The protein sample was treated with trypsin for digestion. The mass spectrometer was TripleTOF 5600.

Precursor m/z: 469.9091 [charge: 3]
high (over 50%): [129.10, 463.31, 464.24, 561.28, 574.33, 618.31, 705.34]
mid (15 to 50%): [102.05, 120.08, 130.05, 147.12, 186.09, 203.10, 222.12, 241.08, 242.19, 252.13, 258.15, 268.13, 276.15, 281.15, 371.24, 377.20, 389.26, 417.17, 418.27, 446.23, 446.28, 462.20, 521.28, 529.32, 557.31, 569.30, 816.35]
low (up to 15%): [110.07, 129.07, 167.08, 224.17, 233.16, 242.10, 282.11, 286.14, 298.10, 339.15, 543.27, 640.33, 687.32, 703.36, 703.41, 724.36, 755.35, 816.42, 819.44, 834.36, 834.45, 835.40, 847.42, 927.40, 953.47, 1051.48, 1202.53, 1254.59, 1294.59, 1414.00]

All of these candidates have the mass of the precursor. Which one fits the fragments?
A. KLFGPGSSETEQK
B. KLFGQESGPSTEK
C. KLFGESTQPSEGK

B, namely KLFGQESGPSTEK.

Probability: 99%
Interpreted peaks:
102.05,E immonium
120.08,F immonium
129.10,y1-H2O
186.09,internal-GQ
242.19,b2
258.15,y2-H2O
276.15,y2
281.15,y5^2+
286.14,internal-PST
371.24,b3-H2O
377.20,y3
389.26,b3
446.23,y4-H2O
446.28,b4
462.20,internal-FGQE
464.24,y4
543.27,y5-H2O
557.31,b5-NH3
561.28,y5
574.33,b5
618.31,y6
705.34,y7
847.42,b8